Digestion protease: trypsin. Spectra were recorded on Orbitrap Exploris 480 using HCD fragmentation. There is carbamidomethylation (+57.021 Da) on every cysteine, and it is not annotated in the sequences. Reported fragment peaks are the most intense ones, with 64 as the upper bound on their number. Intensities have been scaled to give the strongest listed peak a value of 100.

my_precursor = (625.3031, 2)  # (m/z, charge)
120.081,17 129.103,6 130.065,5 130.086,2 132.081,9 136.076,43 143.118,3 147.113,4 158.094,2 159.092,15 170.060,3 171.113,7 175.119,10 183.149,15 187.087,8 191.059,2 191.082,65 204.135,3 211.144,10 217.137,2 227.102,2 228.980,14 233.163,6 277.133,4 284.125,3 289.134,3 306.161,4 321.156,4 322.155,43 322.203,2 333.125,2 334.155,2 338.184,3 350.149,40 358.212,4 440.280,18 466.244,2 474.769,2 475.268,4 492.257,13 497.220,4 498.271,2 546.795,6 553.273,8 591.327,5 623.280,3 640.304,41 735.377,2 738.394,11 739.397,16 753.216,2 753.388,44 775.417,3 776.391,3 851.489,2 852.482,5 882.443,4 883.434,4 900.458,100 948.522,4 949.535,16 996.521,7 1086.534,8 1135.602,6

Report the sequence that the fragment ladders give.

Neutral precursor mass: 1248.592 Da, from m/z 625.3031 at charge 2+.

The y ions, taken from the C-terminus, build up from water plus a proton (19.018):
y1 175.119: +156.101 = R
y2 338.184: +163.065 = Y
y3 466.244: +128.060 = Q
y4 553.273: +87.029 = S
y5 640.304: +87.031 = S
y6 753.388: +113.084 = L/I
y7 900.458: +147.070 = F
y8 1086.534: +186.076 = W
Remaining mass between the last y ion and MH+: 163.06 = Y

Stepping through the b ions from the N-terminus, beginning from a proton (1.007):
b2 350.149: +349.142 = a gap that may be W + Y (this step gives no order)
b3 497.220: +147.071 = F

Match: YWFLSSQYR, calculated mass 1248.593 Da. Caveat: nothing in these steps tells L from I.

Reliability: 99%
Peak labels: 120.081 Imm-F | 136.076 Imm-Y | 158.094 y1-NH3 | 159.092 Imm-W | 175.119 y1 | 306.161 internal WF-CO | 321.156 y2-NH3 | 322.155 a2 | 334.155 internal WF | 338.184 y2 | 350.149 b2 | 466.244 y3 | 497.220 b3 | 553.273 y4 | 623.280 y5-NH3 | 640.304 y5 | 735.377 y6-H2O | 753.388 y6 | 882.443 y7-H2O | 883.434 y7-NH3 | 900.458 y7 | 1086.534 y8